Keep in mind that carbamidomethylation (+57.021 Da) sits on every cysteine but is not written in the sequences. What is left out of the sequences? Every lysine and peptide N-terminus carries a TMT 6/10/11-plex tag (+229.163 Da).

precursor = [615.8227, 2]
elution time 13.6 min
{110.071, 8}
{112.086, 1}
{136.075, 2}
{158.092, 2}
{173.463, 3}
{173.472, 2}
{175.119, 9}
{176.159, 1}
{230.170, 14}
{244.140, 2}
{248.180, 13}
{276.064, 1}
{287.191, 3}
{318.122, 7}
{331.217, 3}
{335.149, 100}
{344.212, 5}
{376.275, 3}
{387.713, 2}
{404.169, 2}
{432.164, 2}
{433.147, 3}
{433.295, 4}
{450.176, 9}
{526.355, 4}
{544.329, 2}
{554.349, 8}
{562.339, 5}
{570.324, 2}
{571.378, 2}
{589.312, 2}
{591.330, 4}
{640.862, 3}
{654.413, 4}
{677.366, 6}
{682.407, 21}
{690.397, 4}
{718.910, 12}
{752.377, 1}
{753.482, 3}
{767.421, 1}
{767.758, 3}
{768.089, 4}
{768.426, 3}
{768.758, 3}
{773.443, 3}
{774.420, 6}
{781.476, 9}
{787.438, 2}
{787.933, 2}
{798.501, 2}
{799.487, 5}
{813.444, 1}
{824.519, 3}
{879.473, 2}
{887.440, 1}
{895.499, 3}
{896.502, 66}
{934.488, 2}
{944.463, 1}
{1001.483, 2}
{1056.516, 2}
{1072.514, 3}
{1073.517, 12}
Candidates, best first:
#1 GGPLQVN(+0.98)CR: almost certain, 99%
Error: -6.6 ppm
Cleavages seen: 7 of 8
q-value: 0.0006
Protein: Phenol 2-monooxygenase-like protein (CTHT_0053520, G0SDZ2)
Protein positions: 211-219
Peaks accounted for:
  112.086 imm R-NH3
  158.092 y1-NH3
  175.119 y1
  230.170 tag ion
  276.064 internal N(+0.98)C
  287.191 b1
  318.122 y2-NH3
  335.149 y2
  344.212 b2
  432.164 y3-H2O
  433.147 y3-NH3
  450.176 y3
  526.355 a4
  554.349 b4
  654.413 a5
  682.407 b5
  753.482 a6
  781.476 b6
  879.473 b7-NH3
  887.440 y7
  896.502 b7
  944.463 y8

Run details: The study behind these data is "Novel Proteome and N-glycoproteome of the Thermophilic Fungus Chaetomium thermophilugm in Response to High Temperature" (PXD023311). The sample was prepared from Thermochaetoides thermophila. Sample conditions: strain: CGMCC 3.17990; material: mycelium; medium: CCM medium; time: 3 days growth; temperature: 30, 50 and 55 °C mixed in one TMT set; fraction: 18. Proteins were cut into peptides with trypsin. Measured on Q Exactive Plus (HCD).